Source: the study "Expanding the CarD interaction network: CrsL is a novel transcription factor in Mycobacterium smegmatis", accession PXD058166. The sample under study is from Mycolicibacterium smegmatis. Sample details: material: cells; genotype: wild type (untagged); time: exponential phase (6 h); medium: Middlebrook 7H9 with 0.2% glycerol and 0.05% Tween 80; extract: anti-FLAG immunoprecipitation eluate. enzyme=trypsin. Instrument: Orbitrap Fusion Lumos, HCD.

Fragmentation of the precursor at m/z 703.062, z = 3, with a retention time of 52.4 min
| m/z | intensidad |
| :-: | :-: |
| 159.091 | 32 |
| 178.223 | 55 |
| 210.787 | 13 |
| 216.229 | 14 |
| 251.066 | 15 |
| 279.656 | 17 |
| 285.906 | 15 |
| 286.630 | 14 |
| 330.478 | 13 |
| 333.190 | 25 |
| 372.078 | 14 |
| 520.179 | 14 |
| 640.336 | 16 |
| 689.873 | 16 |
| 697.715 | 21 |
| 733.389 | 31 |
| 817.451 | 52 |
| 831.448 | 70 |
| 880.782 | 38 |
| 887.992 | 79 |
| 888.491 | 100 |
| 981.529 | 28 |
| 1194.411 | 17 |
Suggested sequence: RILDRLYGYEVSPVLWK
Confidence: 0.90
Molecular formula: C100H155N25O25; Monoisotopic mass: 2106.1626 Da; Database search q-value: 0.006; Protein match: DNA topoisomerase 1 (topA, A0R5D9); Location: 165-181; Residues whose order the peaks leave open: R1-E10, P13-V14, W16-K17
Marked peaks:
mz,ion
333.19,y2
640.34,b10^2
689.87,b11^2
733.39,b12^2
831.45,b14^2
887.99,b15^2
159.09,imm W
888.49,b15^2 isotope